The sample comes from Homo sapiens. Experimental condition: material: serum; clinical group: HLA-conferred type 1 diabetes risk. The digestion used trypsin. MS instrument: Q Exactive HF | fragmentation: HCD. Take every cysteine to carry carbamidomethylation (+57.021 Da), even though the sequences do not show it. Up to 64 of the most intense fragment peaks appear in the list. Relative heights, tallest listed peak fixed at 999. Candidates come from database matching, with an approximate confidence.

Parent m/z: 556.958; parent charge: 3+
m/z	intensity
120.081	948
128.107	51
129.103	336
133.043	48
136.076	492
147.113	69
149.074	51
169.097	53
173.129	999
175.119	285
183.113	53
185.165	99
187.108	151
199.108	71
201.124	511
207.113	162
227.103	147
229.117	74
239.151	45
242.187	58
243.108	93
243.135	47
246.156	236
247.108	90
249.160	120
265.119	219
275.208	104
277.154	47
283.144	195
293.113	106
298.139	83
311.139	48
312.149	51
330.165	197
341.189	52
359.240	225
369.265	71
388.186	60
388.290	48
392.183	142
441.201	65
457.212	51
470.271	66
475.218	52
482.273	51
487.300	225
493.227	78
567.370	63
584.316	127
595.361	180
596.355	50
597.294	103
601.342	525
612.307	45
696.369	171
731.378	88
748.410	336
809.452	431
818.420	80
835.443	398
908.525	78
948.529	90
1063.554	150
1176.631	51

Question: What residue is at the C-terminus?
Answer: That is arginine (R).

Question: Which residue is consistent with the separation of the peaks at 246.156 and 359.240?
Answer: A residue mass of 113.084, that of leucine or isoleucine (L/I), matches the observed gap of 113.084.

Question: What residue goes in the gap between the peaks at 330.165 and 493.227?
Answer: The difference is 163.062, which corresponds to tyrosine (Y), residue mass 163.063.

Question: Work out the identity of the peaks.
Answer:
m/z 173.129: a2
m/z 120.081: imm. F
m/z 601.342: y5
m/z 201.124: b2
m/z 136.076: imm. Y
m/z 835.443: y7
m/z 748.410: y6
m/z 175.119: y1
m/z 246.156: y2
m/z 359.240: y3
m/z 487.300: y4
m/z 265.119: internal EY-CO
m/z 330.165: b3
m/z 1063.554: y9
m/z 392.183: internal YLD
m/z 584.316: y5-NH3
m/z 249.160: internal YL-CO
m/z 293.113: internal EY
m/z 243.108: internal NQ
m/z 948.529: y8
m/z 731.378: y6-NH3
m/z 818.420: y7-NH3
m/z 493.227: b4
m/z 229.117: internal LD
m/z 470.271: y4-NH3
m/z 183.113: b2-H2O
m/z 475.218: b4-H2O
m/z 1176.631: y10
m/z 277.154: internal YL
m/z 243.135: internal LE

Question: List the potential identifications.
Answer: SLEYLDLSFNQIAR (confidence 99%)
Probably mixed in: LVRPEVDVMCTAFHDNEETFLKK (5+), giving y1 147.113, y2 275.208, y3 388.290, b5 595.361, b7 809.452, b8 908.525